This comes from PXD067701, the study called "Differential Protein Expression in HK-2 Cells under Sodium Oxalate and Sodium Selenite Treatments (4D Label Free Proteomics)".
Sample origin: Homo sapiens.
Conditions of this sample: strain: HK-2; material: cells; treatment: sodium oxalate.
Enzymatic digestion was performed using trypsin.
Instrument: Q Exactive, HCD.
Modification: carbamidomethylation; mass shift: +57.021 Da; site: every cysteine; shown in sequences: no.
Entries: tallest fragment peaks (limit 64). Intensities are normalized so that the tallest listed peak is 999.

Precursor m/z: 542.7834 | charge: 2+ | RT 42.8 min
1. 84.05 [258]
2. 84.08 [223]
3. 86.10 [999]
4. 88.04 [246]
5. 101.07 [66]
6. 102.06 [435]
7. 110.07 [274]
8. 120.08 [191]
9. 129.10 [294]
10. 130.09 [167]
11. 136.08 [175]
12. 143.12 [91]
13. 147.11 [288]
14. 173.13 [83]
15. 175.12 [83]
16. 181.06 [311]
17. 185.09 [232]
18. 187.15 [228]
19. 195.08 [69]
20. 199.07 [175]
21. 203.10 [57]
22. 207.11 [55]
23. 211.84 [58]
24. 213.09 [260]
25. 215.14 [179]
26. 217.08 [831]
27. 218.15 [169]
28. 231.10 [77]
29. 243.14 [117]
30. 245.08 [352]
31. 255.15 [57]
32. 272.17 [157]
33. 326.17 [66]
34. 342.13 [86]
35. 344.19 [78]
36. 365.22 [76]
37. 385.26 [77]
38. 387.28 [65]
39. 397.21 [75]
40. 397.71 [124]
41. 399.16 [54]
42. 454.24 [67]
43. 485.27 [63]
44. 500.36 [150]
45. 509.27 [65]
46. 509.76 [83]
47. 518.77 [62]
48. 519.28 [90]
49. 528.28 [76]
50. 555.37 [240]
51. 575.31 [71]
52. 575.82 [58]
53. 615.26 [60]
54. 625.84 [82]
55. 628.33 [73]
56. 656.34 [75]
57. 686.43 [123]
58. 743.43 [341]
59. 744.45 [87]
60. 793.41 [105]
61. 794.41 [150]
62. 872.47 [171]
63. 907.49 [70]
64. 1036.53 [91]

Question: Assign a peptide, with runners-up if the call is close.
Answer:
1) DPEGMGIIPR (confidence 99%)

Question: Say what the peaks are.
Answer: 86.10 is imm(L/I); 102.06 is imm(E); 743.43 is y7; 213.09 is b2; 84.05 is imm(E-18); 88.04 is a1; 555.37 is y5; 185.09 is a2; 872.47 is y8; 272.17 is y2; 342.13 is b3; 175.12 is y1; 385.26 is y3; 195.08 is b2-18; 485.27 is y9^2; 255.15 is y2-17; 399.16 is b4

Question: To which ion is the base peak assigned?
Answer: The m/z 86.10 peak is imm(L/I), meaning the immonium ion of leucine or isoleucine.